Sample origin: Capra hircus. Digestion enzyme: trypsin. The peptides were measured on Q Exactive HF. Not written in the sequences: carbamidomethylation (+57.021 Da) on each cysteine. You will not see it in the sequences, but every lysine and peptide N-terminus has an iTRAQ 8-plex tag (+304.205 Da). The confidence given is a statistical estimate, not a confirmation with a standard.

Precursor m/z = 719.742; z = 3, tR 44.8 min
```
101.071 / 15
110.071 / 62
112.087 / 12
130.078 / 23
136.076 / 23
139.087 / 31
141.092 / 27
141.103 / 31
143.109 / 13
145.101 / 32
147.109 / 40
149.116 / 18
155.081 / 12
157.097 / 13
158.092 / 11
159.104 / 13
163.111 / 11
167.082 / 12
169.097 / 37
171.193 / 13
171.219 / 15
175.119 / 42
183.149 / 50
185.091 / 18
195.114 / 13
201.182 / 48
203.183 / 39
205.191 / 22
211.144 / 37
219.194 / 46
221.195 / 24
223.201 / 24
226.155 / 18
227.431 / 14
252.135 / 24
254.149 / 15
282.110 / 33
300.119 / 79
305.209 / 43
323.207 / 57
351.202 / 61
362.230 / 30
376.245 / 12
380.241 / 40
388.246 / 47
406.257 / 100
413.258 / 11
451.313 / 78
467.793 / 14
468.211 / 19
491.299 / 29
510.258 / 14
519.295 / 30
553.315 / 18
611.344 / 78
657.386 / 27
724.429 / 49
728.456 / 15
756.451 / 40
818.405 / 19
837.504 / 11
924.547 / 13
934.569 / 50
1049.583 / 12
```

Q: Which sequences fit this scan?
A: TPPGVPAPSDPLLCK (0.99)

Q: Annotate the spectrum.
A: 451.313 (y1) | 611.344 (y2) | 724.429 (y3) | 837.504 (y4) | 934.569 (y5) | 467.793 (y5(2+)) | 1049.583 (y6) | 406.257 (b1) | 657.386 (b4) | 756.451 (b5) | 924.547 (b7) | 728.456 (a5) | 252.135 (internal PPG) | 254.149 (internal PGV) | 300.119 (internal PSD) | 351.202 (internal PPGV) | 305.209 (intact tag)